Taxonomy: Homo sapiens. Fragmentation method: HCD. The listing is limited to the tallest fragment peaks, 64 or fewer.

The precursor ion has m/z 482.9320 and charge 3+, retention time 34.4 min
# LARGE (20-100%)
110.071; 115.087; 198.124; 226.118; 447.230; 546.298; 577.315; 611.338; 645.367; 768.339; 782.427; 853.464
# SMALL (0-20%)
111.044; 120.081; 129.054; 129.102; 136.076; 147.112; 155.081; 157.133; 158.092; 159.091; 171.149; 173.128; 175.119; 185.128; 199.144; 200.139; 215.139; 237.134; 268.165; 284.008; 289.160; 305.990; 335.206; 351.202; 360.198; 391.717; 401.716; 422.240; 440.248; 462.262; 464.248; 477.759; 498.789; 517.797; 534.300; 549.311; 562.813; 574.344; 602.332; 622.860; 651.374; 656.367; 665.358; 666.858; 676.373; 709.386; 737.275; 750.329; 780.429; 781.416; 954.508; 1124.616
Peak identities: imm(H) (110.071) | int. PG (155.081) | y1-17 (158.092) | int. VV-28 (171.149) | y1 (175.119) | a2 (198.124) | int. VV (199.144) | int. LT (215.139) | b2 (226.118) | int. HV (237.134) | int. PGL (268.165) | y3 (289.160) | y4 (360.198) | y8(2+) (391.717) | b8(2+) (401.716) | int. PGLTA (440.248) | y5 (447.230) | y10(2+) (477.759) | y11(2+) (534.300) | y6 (546.298) | y12(2+) (562.813) | y13-18(2+) (602.332) | y13(2+) (611.338) | y7 (645.367) | b7 (665.358) | y14-17(2+) (666.858) | y8 (782.427) | y9 (853.464) | y10 (954.508) | y12 (1124.616)
Best candidate: PQPGLTAHVVSAGGR
Match probability: 99%
Monoisotopic mass: 1445.7739 Da | Precursor error: +0.2 ppm | Matched intensity: 65% | Backbone bonds with an ion: 12 of 14 | Protein match: tRNA (34-2'-O)-methyltransferase regulator WDR6 (WDR6, Q9NNW5) | Measured neutral mass: 1445.774 Da